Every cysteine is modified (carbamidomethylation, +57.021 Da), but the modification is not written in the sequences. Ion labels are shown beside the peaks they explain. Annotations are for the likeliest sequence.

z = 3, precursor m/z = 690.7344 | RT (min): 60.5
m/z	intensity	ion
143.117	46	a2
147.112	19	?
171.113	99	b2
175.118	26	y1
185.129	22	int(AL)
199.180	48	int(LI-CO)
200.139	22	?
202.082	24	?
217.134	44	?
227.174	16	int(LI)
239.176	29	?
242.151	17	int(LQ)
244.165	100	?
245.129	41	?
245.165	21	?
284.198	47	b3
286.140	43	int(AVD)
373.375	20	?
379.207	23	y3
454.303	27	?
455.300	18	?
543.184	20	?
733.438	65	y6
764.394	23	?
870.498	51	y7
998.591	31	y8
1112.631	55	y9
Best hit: VALIAVDYLNKHLLQGFR
Chance of being right: 90%
Share of listed intensity explained: 59% | Backbone bonds with an ion: 8 of 17 | Source protein: Alpha-2-HS-glycoprotein (Ahsg, P24090) | Position in protein: 40-57 | Precursor neutral mass: 2069.181 Da | Termini: one end was not made by the enzyme

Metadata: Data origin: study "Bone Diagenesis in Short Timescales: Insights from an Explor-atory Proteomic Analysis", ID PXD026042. The sample analysed here came from Rattus rattus. Conditions of this sample: material: limb bone; extract: acid-insoluble guanidine hydrochloride extract. The digestion used trypsin. Source instrument: Q Exactive HF.